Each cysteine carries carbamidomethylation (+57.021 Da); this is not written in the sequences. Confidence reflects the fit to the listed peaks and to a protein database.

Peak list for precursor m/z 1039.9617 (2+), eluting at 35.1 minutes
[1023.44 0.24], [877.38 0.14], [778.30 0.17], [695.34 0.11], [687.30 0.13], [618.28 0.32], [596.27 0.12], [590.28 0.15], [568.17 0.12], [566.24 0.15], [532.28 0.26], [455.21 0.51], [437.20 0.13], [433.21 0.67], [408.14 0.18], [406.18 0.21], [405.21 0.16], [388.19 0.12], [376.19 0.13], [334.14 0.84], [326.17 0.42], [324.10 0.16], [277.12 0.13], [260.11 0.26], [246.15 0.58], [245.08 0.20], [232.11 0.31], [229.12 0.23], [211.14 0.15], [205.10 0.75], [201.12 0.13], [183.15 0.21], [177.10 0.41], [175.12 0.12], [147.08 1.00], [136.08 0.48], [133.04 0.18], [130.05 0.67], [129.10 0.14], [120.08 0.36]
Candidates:
  GFEVVYMTEPIDEYCVQ | 0.99
PTMs: only the fixed ones | Molecular formula: C93H135N19O31S2 | Share of listed intensity explained: 87% | Bonds covered: 9 of 16 | Order taken from the database: G1-F2, M7-E9, P10-Y14
Peak identities:
- 120.08: immonium F
- 130.05: y1-NH3
- 133.04: immonium C(cam)
- 136.08: immonium Y
- 147.08: y1
- 177.10: a2
- 183.15: int PI-CO
- 205.10: b2
- 211.14: int PI
- 229.12: y2-NH3
- 232.11: int CV-CO
- 245.08: int DE
- 246.15: y2
- 260.11: int CV
- 277.12: int FE
- 324.10: int YC
- 326.17: int PID
- 334.14: b3
- 376.19: int FEV
- 405.21: a4
- 406.18: y3
- 408.14: int DEY
- 433.21: b4
- 455.21: int EPID
- 532.28: b5
- 568.17: int DEYC
- 618.28: int PIDEY
- 695.34: b6
- 1023.44: y8

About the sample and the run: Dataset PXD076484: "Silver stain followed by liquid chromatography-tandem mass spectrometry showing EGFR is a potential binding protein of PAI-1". organism=Homo sapiens. Recorded for this sample: strain: Panc-1; material: pancreatic ductal adenocarcinoma cells; treatment: pull-down with bait Flag-PAI-1; extract: anti-Flag immunoprecipitate. Digestion of the proteins employed trypsin. MS2 spectra: HCD, acquired on Q Exactive Plus.